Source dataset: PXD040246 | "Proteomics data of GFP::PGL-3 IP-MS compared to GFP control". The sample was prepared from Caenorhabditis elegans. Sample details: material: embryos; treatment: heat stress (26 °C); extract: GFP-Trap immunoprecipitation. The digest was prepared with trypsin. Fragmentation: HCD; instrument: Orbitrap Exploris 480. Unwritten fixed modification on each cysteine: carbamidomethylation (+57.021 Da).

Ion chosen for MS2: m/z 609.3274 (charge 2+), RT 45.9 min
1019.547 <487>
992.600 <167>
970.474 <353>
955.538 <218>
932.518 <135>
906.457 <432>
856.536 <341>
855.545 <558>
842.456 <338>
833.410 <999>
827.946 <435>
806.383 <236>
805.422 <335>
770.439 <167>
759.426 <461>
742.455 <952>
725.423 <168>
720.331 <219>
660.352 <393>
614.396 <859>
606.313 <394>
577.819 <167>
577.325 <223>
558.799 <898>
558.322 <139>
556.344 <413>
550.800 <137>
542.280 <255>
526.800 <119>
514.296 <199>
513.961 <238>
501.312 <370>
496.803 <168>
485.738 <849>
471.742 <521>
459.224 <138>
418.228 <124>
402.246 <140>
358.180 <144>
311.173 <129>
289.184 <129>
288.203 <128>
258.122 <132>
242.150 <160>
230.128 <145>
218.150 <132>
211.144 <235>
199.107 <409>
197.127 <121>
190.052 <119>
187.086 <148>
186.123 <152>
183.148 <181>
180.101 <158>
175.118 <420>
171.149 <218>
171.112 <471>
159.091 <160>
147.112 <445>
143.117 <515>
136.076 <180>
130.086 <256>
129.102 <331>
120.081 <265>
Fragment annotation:
147.11,y1 +K
218.15,y2 +A
289.18,y3 +A
418.23,y4 +E
660.35,y6 +LE
759.43,y7 +V
906.46,y8 +M[Oxidation]
1019.55,y9 +L
558.80,y10^2 +P
199.11,b2 +TP
459.22,b4 +LM[Oxidation]
129.10,y1-H2O
130.09,y1-NH3
842.46,y8-CH4SO
955.54,y9-CH4SO
526.80,y10-CH4SO^2
171.11,a2
577.33,precursor-CH4SO^2
358.18,int. PLM[Oxidation]
Peptide: TPLM[Oxidation]VLEEAAK (99%)
PTMs: oxidation on M4
Formula: C53H92N12O18S
Theoretical neutral mass: 1216.6373 Da
Mass error: +2.4 ppm
Protein's organism: Caenorhabditis elegans